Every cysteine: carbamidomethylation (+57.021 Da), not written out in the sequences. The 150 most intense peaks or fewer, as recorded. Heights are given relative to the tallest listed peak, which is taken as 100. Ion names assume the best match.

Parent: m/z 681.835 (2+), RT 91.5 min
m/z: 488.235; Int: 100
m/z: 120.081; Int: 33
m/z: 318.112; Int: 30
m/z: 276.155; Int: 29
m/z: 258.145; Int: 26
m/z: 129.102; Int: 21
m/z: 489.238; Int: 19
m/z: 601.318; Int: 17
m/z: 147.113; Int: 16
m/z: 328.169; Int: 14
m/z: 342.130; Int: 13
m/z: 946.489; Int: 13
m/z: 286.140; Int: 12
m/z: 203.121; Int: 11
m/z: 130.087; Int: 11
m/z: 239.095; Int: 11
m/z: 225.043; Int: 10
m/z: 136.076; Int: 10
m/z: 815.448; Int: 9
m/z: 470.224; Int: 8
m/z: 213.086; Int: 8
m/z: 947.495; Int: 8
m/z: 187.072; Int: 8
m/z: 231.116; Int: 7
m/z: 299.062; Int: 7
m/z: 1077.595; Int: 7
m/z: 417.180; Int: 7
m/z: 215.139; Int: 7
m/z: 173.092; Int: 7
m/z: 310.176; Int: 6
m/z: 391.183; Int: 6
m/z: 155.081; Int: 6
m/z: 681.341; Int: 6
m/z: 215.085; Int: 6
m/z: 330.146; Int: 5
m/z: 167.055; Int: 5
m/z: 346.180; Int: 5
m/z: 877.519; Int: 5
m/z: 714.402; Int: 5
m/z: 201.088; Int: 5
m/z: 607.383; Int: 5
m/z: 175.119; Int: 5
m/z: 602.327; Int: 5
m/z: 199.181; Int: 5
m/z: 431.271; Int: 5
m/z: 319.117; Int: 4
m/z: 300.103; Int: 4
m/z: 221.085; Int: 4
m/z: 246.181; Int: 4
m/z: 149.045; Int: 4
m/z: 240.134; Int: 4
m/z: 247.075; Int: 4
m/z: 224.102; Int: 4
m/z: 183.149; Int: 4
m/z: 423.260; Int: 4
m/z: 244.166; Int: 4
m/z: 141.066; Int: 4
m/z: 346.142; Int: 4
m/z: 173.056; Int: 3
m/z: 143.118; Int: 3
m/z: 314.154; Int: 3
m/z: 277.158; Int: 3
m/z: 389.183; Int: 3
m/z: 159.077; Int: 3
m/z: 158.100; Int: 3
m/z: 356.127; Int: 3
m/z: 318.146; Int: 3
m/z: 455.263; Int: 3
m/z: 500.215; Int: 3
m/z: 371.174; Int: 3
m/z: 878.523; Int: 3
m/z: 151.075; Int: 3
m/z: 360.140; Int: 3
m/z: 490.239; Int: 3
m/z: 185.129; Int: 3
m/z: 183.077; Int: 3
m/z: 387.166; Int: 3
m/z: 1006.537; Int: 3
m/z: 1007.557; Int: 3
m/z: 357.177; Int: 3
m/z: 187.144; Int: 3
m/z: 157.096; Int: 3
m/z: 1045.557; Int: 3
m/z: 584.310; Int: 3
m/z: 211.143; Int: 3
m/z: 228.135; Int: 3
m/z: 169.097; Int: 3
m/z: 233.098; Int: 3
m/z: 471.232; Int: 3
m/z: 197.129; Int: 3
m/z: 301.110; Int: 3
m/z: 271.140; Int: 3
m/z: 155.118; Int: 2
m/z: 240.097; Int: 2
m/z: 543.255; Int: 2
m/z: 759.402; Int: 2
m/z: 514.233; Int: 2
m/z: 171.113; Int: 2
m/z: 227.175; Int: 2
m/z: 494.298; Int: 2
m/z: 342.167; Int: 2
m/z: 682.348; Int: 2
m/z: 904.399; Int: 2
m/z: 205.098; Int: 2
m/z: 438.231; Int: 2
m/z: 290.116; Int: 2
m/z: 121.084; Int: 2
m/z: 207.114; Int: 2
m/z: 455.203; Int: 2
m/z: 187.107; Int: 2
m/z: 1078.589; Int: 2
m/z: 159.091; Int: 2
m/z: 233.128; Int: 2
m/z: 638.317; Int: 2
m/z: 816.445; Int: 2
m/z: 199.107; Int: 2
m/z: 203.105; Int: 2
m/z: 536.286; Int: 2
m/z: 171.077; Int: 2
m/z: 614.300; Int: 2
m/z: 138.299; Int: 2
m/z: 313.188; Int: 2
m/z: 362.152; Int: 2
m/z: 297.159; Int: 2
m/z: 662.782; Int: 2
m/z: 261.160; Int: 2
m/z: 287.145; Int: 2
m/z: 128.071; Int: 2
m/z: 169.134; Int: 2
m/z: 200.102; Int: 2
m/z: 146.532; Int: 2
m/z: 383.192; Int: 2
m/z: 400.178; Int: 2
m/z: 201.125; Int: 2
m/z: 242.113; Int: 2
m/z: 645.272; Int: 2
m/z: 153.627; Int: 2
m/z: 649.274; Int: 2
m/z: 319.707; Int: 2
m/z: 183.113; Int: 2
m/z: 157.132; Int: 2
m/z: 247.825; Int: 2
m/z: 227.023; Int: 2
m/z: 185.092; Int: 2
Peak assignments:
* 147.11 = y1 +K
* 276.16 = y2 +E
* 391.18 = y3 +D
* 488.24 = y4 +P
* 601.32 = y5 +I
* 714.40 = y6 +L
* 815.45 = y7 +T
* 946.49 = y8 +M
* 1045.56 = y9 +V
* 187.07 = b2 +AD
* 318.11 = b3 +M
* 417.18 = b4 +V
* 649.27 = b6 +MT
* 129.10 = y1-H2O
* 130.09 = y1-NH3
* 258.15 = y2-H2O
* 470.22 = y4-H2O
* 300.10 = b3-H2O
* 159.08 = a2
* 290.12 = a3
* 389.18 = a4
* 183.15 = int. IP-CO
* 185.09 = int. PD-CO
* 187.14 = int. TL-CO
* 197.13 = int. TL-H2O
* 199.18 = int. LI-CO
* 203.12 = int. MV-CO
* 211.14 = int. IP
* 213.09 = int. PD
* 215.14 = int. TL
* 227.18 = int. LI
* 231.12 = int. MV
* 247.08 = int. DM
* 328.17 = int. MTL-H2O
* 342.13 = int. PDE
* 346.14 = int. DMV
* 346.18 = int. MTL
* 277.16 = y2 isotope
* 319.12 = b3 isotope
* 471.23 = y4-H2O isotope
* 489.24 = y4 isotope
* 490.24 = y4 2nd isotope
* 602.33 = y5 isotope
* 816.45 = y7 isotope
* 947.50 = y8 isotope
Best match: ADMVMTLIPDEK - 99%
Mods: none | Elemental formula: C58H99N13O20S2 | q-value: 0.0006 | Measured neutral mass: 1361.655 Da | Order not fixed by the main ion series: A1-D2

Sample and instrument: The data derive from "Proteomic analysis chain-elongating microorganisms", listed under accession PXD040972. The sample: organism: Clostridium kluyveri-dominated enrichment culture; material: cell pellet; medium: mineral medium. Proteins were proteolysed with trypsin. MS2 spectra: HCD, acquired on Q Exactive.